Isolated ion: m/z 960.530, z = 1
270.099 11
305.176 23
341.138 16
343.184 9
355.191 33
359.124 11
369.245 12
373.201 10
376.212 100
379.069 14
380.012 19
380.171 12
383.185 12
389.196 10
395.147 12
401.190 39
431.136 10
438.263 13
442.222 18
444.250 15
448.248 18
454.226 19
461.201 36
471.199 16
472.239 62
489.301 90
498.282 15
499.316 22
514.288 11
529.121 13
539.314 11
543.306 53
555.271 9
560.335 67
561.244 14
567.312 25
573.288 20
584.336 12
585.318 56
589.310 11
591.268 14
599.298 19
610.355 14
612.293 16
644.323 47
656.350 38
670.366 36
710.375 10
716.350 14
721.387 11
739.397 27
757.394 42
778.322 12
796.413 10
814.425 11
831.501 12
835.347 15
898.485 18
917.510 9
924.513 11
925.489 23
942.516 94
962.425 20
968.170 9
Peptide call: ESAIAIATGK
Probability: 99%
Other contenders: none found
Calculated monoisotopic mass: 959.5288 Da | Explained intensity: 52% | Bonds covered: 7 of 9 | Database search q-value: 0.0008 | Protein's organism: Homo sapiens | Precursor neutral mass: 959.523 Da
Peak identities: 305.176 is y3, 376.212 is y4, 489.301 is y5, 560.335 is y6, 831.501 is y9, 401.190 is b4, 472.239 is b5, 585.318 is b6, 656.350 is b7, 757.394 is b8, 814.425 is b9, 543.306 is y6-NH3, 454.226 is b5-H2O, 567.312 is b6-H2O, 739.397 is b8-H2O, 796.413 is b9-H2O, 373.201 is a4, 942.516 is parent-H2O, 369.245 is internal AIAI

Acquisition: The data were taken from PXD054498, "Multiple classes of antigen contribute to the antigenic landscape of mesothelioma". Sample species: Homo sapiens. Peptides analyzed as is, no protease digest. Run on Bruker Daltonics timsTOF series.